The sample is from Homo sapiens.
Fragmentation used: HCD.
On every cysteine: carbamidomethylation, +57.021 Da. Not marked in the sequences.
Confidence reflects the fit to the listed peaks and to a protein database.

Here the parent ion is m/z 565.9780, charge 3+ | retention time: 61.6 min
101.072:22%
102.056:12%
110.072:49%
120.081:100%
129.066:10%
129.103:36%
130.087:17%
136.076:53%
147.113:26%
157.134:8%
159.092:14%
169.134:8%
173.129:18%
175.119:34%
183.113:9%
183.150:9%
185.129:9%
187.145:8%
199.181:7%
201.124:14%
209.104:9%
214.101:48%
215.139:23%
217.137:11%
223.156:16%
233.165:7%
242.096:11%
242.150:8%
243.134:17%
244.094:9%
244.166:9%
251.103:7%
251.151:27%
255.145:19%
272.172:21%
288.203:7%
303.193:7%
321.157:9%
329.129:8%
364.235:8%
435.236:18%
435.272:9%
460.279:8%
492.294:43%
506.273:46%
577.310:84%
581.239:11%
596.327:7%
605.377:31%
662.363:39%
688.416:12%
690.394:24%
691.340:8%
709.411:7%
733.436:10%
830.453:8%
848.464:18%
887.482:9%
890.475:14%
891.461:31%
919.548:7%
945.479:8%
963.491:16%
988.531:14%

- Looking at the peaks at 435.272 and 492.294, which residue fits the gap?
  The spacing comes out at 57.022. That corresponds to glycine (G), residue mass 57.021.

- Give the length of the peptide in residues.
  Residues: 16.

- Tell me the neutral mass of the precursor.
  From (m/z − 1.00728) × 3 we get 1694.912 Da.

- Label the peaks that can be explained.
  {"y1 +R": 175.119, "y2 +P": 272.172, "y3 +Y": 435.236, "y4 +A": 506.273, "y5 +A": 577.310, "y6 +L": 690.394, "y9 +DGT": 963.491, "b2 +HL": 251.151, "b3 +L": 364.235, "b4 +A": 435.272, "b5 +G": 492.294, "b6 +L": 605.377, "b6^2": 303.193, "b7 +Q": 733.436, "b8 +D": 848.464, "y2-NH3": 255.145, "y9-H2O": 945.479, "b8-H2O": 830.453, "b9-H2O": 887.482, "b10-H2O": 988.531, "a2": 223.156, "int AG": 129.066, "int LA-CO": 157.134, "int LA": 185.129, "int TL-CO": 187.145, "int TL": 215.139, "int LQ": 242.150, "int QD": 244.094, "Q immonium": 101.072, "H immonium": 110.072, "Y immonium": 136.076}

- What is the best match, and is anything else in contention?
  HLLAGLQDGTLAAYPR - 0.99

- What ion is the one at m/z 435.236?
  It is y3 at m/z 435.236: the last 3 residues (YPR), charge 1+.

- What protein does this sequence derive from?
  Rho guanine nucleotide exchange factor 10-like protein (ARHGEF10L, Q9HCE6), residues 936 to 951.

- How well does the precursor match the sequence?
  Calculation gives m/z 565.9774, hence an error of +1.0 ppm.

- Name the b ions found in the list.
  b2, b3, b4, b5, b6, b7 and b8.